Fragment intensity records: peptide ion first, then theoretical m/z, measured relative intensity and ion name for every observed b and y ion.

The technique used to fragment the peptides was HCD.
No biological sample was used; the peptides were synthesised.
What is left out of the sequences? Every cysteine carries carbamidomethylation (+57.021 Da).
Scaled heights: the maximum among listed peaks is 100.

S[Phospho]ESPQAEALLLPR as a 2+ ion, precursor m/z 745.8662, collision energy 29
175.119 [3] y1
272.172 [35] y2
297.048 [6] b2
384.080 [7] b3
385.256 [29] y3
498.340 [14] y4
505.803 [1] y9^2
554.330 [100] y10^2
597.846 [10] y11^2
611.424 [13] y5
680.229 [1] b6
682.461 [19] y6
811.504 [21] y7
882.541 [33] y8
1010.599 [9] y9
1107.652 [28] y10
1194.684 [2] y11

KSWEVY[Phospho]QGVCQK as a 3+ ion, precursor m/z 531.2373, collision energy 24
147.113 [9] y1
216.134 [3] b2
267.639 [2] y4^2
275.171 [4] y2
296.150 [3] y5^2
360.179 [7] y6^2
402.214 [5] b3
435.202 [44] y3
437.181 [18] b6^2
481.694 [3] y7^2
501.210 [4] b7^2
529.721 [9] b8^2
534.270 [17] y4
591.292 [100] y5
630.325 [72] b5
719.350 [22] y6
873.354 [36] b6
962.380 [14] y7
1001.413 [4] b7
1058.434 [12] b8
1157.503 [3] b9

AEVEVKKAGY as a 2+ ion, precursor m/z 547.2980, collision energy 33
182.081 [12] y1
201.087 [100] b2
239.103 [11] y2
300.155 [18] b3
310.140 [3] y3
333.203 [6] y6^2
397.724 [10] y7^2
428.250 [1] b8^2
429.198 [14] b4
438.235 [35] y4
447.258 [79] y8^2
456.761 [2] b9^2
511.779 [18] y9^2
528.266 [3] b5
566.330 [42] y5
665.398 [44] y6
784.456 [4] b7
794.441 [45] y7
855.493 [5] b8
893.509 [30] y8
912.515 [2] b9
1022.552 [1] y9

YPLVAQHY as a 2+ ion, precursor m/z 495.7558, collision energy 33
182.081 [40] y1
261.123 [32] b2
319.140 [96] y2
374.207 [8] b3
405.219 [5] b7^2
414.224 [93] y7^2
447.199 [11] y3
473.276 [6] b4
518.236 [52] y4
544.313 [4] b5
617.304 [100] y5
730.388 [76] y6
809.430 [4] b7
827.441 [28] y7

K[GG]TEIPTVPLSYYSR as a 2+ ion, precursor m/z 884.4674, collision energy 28
175.119 [1] y1
262.151 [1] y2
344.193 [5] b2
425.214 [1] y3
473.235 [10] b3
586.320 [32] b4
675.310 [2] y5
883.488 [11] b7
885.446 [31] y7
984.515 [2] y8
1085.563 [3] y9
1182.615 [100] y10
1295.699 [9] y11
1424.742 [10] y12
1525.790 [3] y13

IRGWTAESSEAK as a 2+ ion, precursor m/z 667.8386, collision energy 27
147.113 [38] y1
218.150 [75] y2
521.257 [25] y5
650.299 [100] y6
814.421 [25] b7
1065.485 [25] y10
1117.527 [88] b10
1188.564 [50] b11

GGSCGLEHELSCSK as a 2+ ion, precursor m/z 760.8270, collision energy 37
115.050 [6] b2
147.113 [34] y1
202.082 [12] b3
234.145 [72] y2
362.113 [4] b4
394.175 [62] y3
419.134 [5] b5
430.700 [7] y7^2
481.208 [100] y4
495.221 [6] y8^2
580.274 [17] y10^2
594.292 [64] y5
660.290 [25] y11^2
703.806 [16] y12^2
723.334 [73] y6
732.316 [5] y13^2
798.320 [31] b8
860.393 [98] y7
927.362 [52] b9
989.436 [56] y8
1040.447 [21] b10
1102.520 [17] y9
1127.479 [14] b11
1159.541 [47] y10
1319.572 [5] y11

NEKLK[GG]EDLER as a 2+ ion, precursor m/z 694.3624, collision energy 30
175.119 [16] y1
244.093 [14] b2
372.188 [12] b3
417.246 [26] y3
485.272 [22] b4
532.273 [18] y4
572.820 [100] y8^2
637.341 [42] y9^2
661.315 [34] y5
727.410 [12] b5
903.453 [71] y6
971.479 [6] b7
1016.537 [86] y7
1144.632 [21] y8

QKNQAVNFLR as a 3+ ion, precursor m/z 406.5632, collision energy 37
175.119 [61] y1
257.161 [3] b2
288.203 [24] y2
335.188 [2] b6^2
371.204 [16] b3
435.271 [32] y3
499.262 [2] b4
549.314 [100] y4
570.299 [2] b5
648.383 [33] y5
719.420 [7] y6
847.478 [3] y7
961.521 [2] y8

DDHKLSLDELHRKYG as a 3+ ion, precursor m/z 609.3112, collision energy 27
239.103 [1] y2
330.682 [2] y5^2
368.120 [3] b3
387.224 [3] y6^2
451.746 [4] y7^2
496.215 [2] b4
523.299 [2] y4
609.317 [100] y10^2
660.358 [4] y5
665.859 [8] y11^2
729.907 [5] y12^2
924.442 [1] b8

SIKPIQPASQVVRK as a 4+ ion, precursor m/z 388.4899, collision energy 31
147.113 [7] y1
201.123 [19] b2
251.179 [2] y4^2
270.181 [3] b5^2
295.515 [11] y8^3
303.214 [10] y2
315.208 [3] y5^2
329.218 [5] b3
334.211 [2] b6^2
358.724 [15] y6^2
394.243 [17] y7^2
402.282 [27] y3
408.247 [2] y11^3
426.271 [10] b4
442.769 [100] y8^2
450.945 [3] y12^3
501.351 [33] y4
539.355 [25] b5
611.867 [3] y11^2
629.409 [18] y5
667.414 [2] b6
716.441 [64] y6
787.478 [41] y7
884.531 [5] y8

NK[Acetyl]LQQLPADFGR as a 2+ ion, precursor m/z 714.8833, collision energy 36
175.119 [8] y1
232.140 [6] y2
285.156 [100] b2
331.666 [2] y6^2
379.209 [71] y3
398.240 [30] b3
494.236 [7] y4
526.298 [5] b4
565.273 [4] y5
654.357 [4] b5
662.326 [89] y6
767.441 [2] b6
775.410 [29] y7
903.468 [26] y8
1031.527 [37] y9
1144.611 [45] y10

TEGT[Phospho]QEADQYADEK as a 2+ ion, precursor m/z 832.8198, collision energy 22
147.113 [15] y1
231.098 [38] b2
276.155 [45] y2
288.119 [12] b3
391.182 [38] y3
462.219 [46] y4
469.133 [12] b4
597.192 [22] b5
625.283 [49] y5
717.775 [47] y12^2
726.234 [38] b6
753.341 [33] y6
782.296 [17] y13^2
797.271 [16] b7
868.368 [61] y7
912.298 [31] b8
939.405 [100] y8
1040.357 [14] b9
1068.448 [85] y9
1196.507 [43] y10
1203.420 [18] b10
1274.457 [18] b11
1389.484 [25] b12
1434.542 [26] y12

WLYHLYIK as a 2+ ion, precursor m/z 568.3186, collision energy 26
147.113 [20] y1
260.197 [7] y2
300.171 [30] b2
418.737 [13] y6^2
423.260 [9] y3
463.234 [4] b3
475.279 [8] y7^2
536.344 [10] y4
600.293 [3] b4
673.403 [23] y5
713.377 [6] b5
836.466 [100] y6
876.440 [14] b6
949.551 [25] y7
989.524 [14] b7